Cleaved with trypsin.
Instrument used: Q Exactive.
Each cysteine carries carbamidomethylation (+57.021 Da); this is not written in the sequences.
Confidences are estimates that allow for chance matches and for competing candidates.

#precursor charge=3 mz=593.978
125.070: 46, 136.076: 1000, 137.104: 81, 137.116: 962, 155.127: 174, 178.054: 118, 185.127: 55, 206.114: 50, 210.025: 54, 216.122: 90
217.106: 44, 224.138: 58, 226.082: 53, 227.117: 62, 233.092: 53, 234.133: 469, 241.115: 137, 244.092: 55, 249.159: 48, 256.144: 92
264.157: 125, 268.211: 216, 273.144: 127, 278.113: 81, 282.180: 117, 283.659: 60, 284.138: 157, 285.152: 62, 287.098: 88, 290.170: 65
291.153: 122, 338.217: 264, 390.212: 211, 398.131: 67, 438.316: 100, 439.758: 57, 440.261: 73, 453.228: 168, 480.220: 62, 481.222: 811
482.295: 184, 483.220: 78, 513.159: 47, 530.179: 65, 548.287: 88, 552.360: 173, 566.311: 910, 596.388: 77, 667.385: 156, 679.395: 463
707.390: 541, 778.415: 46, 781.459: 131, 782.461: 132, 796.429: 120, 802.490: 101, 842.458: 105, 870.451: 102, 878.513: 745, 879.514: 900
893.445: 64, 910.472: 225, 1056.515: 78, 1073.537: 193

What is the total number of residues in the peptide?
Number of residues: 15.

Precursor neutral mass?
The neutral mass is 1778.912 Da, from (m/z − 1.00728) × 3.

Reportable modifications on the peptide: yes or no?
Yes. To be listed: a heavy SILAC label on R1 and a heavy SILAC label on K15.

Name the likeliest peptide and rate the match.
R[Label:13C(6)15N(4)]GPCIIYNEDNGIIK[Label:13C(6)15N(2)]
Reliability: almost certain

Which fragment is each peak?
136.076 → imm Y
137.116 → y1-18
155.127 → y1
224.138 → b2
241.115 → b4^2+
268.211 → y2
287.098 → int DNG
438.316 → y4
453.228 → a4
481.222 → b4
552.360 → y5
667.385 → y6
679.395 → a6
707.390 → b6
778.415 → y7-18
796.429 → y7
842.458 → a7
870.451 → b7
893.445 → y8-17
910.472 → y8
1056.515 → y9-17
1073.537 → y9

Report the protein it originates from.
Large ribosomal subunit protein uL4 (RPL4, P36578), residues 205 to 219.

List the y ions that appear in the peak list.
y1, y2, y4, y5, y6, y7, y8 and y9.

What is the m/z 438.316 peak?
The m/z 438.316 peak is y4, meaning the last 4 residues (GIIK), charge 1+.

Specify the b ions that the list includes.
b2, b4, b6 and b7.